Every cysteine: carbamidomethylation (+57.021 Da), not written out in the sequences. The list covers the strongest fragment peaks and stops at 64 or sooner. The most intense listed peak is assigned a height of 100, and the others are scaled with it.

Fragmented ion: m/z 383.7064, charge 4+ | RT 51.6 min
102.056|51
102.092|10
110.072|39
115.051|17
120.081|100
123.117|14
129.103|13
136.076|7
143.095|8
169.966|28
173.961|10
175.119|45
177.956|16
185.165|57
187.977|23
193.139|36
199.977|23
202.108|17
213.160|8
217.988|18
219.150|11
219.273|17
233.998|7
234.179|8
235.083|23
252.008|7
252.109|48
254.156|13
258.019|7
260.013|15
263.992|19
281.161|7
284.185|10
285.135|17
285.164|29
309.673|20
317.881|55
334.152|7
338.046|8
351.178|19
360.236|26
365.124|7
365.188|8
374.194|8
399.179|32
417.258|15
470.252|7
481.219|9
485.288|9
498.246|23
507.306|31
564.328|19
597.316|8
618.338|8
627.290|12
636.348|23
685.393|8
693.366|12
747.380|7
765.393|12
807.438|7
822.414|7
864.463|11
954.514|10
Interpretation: LVNHFVEEFK(gg)R 99%
Mods: a diglycine remnant of ubiquitin on K10 | Molecular formula: C70H106N20O19 | Monoisotopic mass: 1530.7943 Da | Error: +1.4 ppm | Matched intensity: 35% | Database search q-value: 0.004 | Protein: Heat shock 70 kDa protein 1A (HSPA1A, P0DMV8) | Order not fixed by the main ion series: L1-V2, N3-V6
Matched peaks: 102.06 Imm-E, 110.07 Imm-H, 120.08 Imm-F, 175.12 y1, 185.17 a2, 213.16 b2, 351.18 internal-VNH, 399.18 internal-NHF, 417.26 y2, 498.25 internal-VNHF, 564.33 y3, 693.37 y4, 822.41 y5

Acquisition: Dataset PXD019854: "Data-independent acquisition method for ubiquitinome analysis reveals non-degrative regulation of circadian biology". The sample was prepared from Homo sapiens. Conditions of this sample: strain: U2OS; material: cells; treatment: MG132 (proteasome inhibitor); dose: 10 µM; time: 4 h; medium: DMEM with 10% fetal bovine serum; extract: diGly (K-ε-GG) antibody enrichment; fraction: pool P2. Protease used: trypsin. Measured on Q Exactive (HCD).